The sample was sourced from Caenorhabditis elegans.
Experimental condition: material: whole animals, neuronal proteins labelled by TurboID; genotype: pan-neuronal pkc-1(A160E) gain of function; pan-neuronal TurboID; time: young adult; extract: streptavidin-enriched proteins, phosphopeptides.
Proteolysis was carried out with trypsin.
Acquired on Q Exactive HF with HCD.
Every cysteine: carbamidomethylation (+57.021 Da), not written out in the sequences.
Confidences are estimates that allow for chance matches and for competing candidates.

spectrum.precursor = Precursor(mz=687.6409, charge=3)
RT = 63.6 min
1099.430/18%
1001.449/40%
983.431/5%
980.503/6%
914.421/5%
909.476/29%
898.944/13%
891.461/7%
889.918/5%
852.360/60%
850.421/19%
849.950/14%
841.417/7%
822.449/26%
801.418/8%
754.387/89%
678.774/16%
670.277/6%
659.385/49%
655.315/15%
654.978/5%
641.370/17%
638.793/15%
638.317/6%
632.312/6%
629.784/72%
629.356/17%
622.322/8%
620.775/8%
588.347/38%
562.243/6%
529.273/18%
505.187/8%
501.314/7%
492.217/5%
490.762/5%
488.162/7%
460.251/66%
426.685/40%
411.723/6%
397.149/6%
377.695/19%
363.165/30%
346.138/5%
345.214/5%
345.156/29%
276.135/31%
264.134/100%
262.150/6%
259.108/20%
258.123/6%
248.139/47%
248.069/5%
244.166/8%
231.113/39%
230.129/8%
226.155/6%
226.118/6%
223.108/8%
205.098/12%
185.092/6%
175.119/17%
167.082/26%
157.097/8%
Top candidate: S(+79.97)PPPKTPS(+79.97)EASYASTRPK
Reliability: low
Other possibilities: S(+79.97)PPPKT(+79.97)PSEASYASTRPK (very low)
These differ only in where the modification sits.
Protein: AIP3 domain-containing protein (C14F11.4, B3WFT8) | Protein positions: 266-283 | Species: Caenorhabditis elegans
Fragment ions under the best match:
| m/z | ion |
|---|---|
| 264.13 | b3-H3PO4 |
| 629.78 | y11-H2O^2+ |
| 659.39 | y6 |
| 588.35 | y5 |
| 909.48 | y8 |
| 822.45 | y7 |
| 167.08 | b2-H3PO4 |
| 850.42 | y15^2+ |
| 641.37 | y6-H2O |
| 638.79 | y11^2+ |
| 849.95 | y16-H3PO4^2+ |
| 898.94 | y16^2+ |
| 801.42 | y15-H3PO4^2+ |
| 244.17 | y2 |
| 501.31 | y4 |
| 841.42 | y15-H2O^2+ |
| 891.46 | y8-H2O |
| 226.16 | y2-H2O |
| 638.32 | y12-H3PO4^2+ |
| 411.72 | y7^2+ |
| 980.50 | y9 |
| 492.22 | b9-H3PO4^2+ |
| 983.43 | b9-H3PO4 |
| 889.92 | y16-H2O^2+ |
| 490.76 | y9^2+ |
| 654.98 | precursor-H3PO4^3+ |